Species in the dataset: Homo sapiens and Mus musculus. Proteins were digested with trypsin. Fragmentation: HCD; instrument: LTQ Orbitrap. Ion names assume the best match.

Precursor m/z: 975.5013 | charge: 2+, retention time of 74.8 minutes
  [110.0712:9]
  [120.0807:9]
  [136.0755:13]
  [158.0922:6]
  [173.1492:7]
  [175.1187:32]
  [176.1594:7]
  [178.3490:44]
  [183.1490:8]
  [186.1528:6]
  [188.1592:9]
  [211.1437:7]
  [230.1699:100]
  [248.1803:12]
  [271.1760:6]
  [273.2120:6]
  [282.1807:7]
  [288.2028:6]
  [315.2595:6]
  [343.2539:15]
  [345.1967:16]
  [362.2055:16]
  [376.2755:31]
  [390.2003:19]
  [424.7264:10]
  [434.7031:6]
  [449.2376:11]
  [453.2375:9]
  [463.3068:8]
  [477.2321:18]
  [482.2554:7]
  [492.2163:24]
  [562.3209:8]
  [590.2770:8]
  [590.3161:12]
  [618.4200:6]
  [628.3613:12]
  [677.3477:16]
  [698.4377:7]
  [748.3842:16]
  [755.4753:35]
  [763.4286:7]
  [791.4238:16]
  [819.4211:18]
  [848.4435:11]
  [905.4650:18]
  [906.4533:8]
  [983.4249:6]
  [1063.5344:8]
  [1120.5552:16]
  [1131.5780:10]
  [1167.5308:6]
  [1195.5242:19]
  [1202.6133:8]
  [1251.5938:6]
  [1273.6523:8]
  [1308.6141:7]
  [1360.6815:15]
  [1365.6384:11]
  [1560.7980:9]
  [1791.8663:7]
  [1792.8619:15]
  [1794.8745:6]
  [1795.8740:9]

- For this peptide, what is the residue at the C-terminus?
  R = arginine.

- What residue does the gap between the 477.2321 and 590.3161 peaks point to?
  The difference is 113.0840, which corresponds to leucine or isoleucine (L/I), residue mass 113.0841.

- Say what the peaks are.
  y1 +R (175.1187) | y2 +L (288.2028) | y7 (755.4753) | y10 +SC(+57.02)E (1131.5780) | y11 +A (1202.6133) | y12 +A (1273.6523) | y13 +S (1360.6815) | y15 +SL (1560.7980) | b1 +(+229.16)-C(+57.02) (390.2003) | b2 +S (477.2321) | b3 +L (590.3161) | b4 +S (677.3477) | b5 +A (748.3842) | b6 +A (819.4211) | b7 +S (906.4533) | b9 +C(+57.02)E (1195.5242) | y1-NH3 (158.0922) | y2-NH3 (271.1760) | a1 (362.2055) | a2 (449.2376) | a3 (562.3209) | a6 (791.4238) | a9 (1167.5308) | internal PLA (282.1807) | intact tag (230.1699)

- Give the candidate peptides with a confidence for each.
  (+229.16)-C(+57.02)SLSAASC(+57.02)EPLASVLR [0.99]

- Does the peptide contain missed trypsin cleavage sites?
  None.

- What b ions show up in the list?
  b1, b2, b3, b4, b5, b6, b7 and b9.

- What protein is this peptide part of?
  Ribonuclease inhibitor (RNH1, P13489, Homo sapiens), residues 152 to 167.

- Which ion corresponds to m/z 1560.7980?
  Ion y15 is the peak at m/z 1560.7980: the last 15 residues (SLSAASCEPLASVLR), charge 1+.